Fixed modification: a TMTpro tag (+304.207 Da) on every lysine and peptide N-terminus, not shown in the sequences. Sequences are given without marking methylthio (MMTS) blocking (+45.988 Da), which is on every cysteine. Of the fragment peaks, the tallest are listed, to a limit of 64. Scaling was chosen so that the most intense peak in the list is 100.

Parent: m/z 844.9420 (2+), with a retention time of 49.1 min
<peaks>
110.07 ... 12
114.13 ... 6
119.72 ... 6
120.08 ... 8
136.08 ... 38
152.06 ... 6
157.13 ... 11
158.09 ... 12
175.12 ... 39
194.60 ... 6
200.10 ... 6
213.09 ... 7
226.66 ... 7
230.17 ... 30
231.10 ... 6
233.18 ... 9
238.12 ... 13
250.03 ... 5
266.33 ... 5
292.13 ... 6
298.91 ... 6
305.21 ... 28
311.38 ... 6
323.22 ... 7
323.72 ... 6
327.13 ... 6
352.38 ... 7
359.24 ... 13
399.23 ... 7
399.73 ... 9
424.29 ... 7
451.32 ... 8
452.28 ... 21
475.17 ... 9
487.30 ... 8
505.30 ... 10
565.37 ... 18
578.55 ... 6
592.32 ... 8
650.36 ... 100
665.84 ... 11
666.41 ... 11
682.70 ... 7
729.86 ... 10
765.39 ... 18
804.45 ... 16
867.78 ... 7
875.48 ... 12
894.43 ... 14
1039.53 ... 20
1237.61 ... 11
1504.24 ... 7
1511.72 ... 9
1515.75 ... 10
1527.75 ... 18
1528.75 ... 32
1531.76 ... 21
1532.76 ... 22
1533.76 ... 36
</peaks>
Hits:
1. FITEEDYQALR [firm]
Calculated mass: 1687.8742 Da | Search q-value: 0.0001 | Protein match: Clathrin heavy chain 1 (CLTC, Q00610) | Protein positions: 1471-1481 | Precursor neutral mass: 1687.869 Da | Termini: one end was not made by the enzyme
Ion assignments: 120.08 [imm. F], 136.08 [imm. Y], 158.09 [y1-NH3+], 175.12 [y1+], 200.10 [int QA], 213.09 [int TE-H2O], 231.10 [int TE], 292.13 [int YQ], 305.21 [whole tag], 359.24 [y3+], 424.29 [a1+], 452.28 [b1+], 475.17 [int TEED], 487.30 [y4+], 565.37 [b2+], 650.36 [y5+], 666.41 [b3+], 765.39 [y6+], 894.43 [y7+], 1039.53 [b6+], 1237.61 [y10+]

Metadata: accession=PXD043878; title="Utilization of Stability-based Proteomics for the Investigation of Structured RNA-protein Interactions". The origin of the sample is Homo sapiens. Sample details: strain: LNCaP; material: nuclear lysate. Enzyme used for proteolysis: trypsin. MS instrument: Orbitrap Exploris 480 | fragmentation: HCD.